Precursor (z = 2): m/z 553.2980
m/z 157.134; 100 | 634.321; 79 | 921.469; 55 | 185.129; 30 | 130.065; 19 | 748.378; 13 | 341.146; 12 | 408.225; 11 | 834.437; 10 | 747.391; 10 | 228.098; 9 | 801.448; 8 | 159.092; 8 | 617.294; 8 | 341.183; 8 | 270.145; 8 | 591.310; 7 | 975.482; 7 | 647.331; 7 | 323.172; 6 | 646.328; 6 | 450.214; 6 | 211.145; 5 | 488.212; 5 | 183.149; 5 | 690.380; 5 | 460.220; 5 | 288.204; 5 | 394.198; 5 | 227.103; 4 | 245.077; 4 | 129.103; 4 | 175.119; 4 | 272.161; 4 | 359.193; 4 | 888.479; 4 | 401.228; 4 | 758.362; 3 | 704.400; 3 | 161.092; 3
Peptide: AISSLPENFK, probability 99%
Molecular formula: C50H80N12O16; Mass error: -0.1 ppm; Bonds covered: 5 of 9; Residues whose order the peaks leave open: A1-I2, P6-E7, N8-K10
Matched peaks: a2 157.13 | y5 634.32 | y8 921.47 | b2 185.13 | PEN internal 341.15 | y3 408.23 | y7 834.44 | y5-NH3 617.29 | b4-H2O 341.18 | LP internal 211.15 | PENF internal 488.21 | LP-CO internal 183.15 | PE internal 227.10 | y1-H2O 129.10 | b3 272.16 | b4 359.19

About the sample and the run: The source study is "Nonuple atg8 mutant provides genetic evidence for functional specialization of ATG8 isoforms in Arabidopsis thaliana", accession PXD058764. This sample is of Arabidopsis thaliana origin. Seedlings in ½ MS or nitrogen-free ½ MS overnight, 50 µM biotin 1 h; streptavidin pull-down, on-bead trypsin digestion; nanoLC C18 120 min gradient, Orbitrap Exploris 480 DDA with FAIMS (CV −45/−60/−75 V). Enzyme used for proteolysis: trypsin. The measurements used Orbitrap Exploris 480 as the mass spectrometer and HCD for fragmentation.